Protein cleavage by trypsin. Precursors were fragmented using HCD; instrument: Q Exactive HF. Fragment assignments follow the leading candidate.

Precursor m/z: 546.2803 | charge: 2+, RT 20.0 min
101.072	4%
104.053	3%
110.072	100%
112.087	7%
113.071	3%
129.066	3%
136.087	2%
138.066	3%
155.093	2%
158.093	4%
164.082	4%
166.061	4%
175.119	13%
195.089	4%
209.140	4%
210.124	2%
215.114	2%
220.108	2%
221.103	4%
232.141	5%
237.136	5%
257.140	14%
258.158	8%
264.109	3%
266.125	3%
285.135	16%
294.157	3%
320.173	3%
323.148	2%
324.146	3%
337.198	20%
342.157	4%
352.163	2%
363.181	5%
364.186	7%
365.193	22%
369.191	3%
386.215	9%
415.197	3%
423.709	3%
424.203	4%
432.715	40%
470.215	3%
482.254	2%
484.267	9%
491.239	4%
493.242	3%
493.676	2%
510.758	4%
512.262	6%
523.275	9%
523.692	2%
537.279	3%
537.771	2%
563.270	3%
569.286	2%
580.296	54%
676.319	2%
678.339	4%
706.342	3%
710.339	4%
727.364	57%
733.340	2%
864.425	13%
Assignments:
110.072 imm. H
727.364 y6
580.296 y5
432.715 y7^2
365.193 b4
337.198 a4
285.135 internal HF
257.140 internal HF-CO
864.425 y7
175.119 y1
484.267 a5
523.275 y4
386.215 y3
258.158 y2
364.186 y6^2
112.087 imm. R-NH3
512.262 b5
237.136 internal VH
342.157 internal HFG
209.140 internal VH-CO
710.339 y6-NH3
158.093 y1-NH3
101.072 a2
510.758 y9^2
424.203 y7-NH3^2
195.089 internal GH
537.279 parent-H2O^2
294.157 internal GVH
423.709 y7-H2O^2
369.191 y3-NH3
563.270 y5-NH3
266.125 internal HQ
706.342 b7
470.215 internal FGHQ
129.066 b2
537.771 parent-NH3^2
569.286 b6
323.148 internal GHQ
482.254 y8^2
210.124 b3-H2O
Likeliest peptide: AGVHFGHQT(-h2o)R, 90%
Chemical formula: C48H70N18O12; Theoretical neutral mass: 1090.5421 Da; Neutral mass: 1090.546 Da